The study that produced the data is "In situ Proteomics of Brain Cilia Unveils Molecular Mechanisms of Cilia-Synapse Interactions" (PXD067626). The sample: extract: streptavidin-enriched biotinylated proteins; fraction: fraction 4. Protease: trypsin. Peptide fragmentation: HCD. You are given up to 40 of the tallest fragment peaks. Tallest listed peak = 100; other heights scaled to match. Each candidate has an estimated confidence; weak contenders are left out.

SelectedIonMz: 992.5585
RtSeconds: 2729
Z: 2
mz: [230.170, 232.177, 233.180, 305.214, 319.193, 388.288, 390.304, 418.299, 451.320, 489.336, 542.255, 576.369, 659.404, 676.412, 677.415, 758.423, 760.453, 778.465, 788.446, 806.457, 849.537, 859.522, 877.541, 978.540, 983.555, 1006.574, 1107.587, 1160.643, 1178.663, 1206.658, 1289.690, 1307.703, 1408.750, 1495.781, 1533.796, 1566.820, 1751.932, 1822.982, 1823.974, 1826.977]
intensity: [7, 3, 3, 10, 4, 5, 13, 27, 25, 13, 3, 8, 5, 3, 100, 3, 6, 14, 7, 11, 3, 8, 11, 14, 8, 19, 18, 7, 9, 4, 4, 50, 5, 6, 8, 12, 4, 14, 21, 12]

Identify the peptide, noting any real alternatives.
[+304.2071]-IASTTVETAEPEK[+304.2071]
ID confidence: 99%

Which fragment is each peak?
451.32 → y1
806.46 → y4
978.54 → y6
1107.59 → y7
1206.66 → y8
1408.75 → y10
1495.78 → y11
1566.82 → y12
418.30 → b1
489.34 → b2
576.37 → b3
677.42 → b4
778.47 → b5
1006.57 → b7
1178.66 → b9
1307.70 → b10
1533.80 → b12
788.45 → y4-H2O
659.40 → b4-H2O
760.45 → b5-H2O
859.52 → b6-H2O
1160.64 → b9-H2O
1289.69 → b10-H2O
390.30 → a1
983.56 → precursor-H2O(2+)
305.21 → cleaved tag

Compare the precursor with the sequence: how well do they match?
m/z (calc) = 992.5583; error = +0.2 ppm.

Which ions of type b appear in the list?
b1, b2, b3, b4, b5, b7, b9, b10 and b12.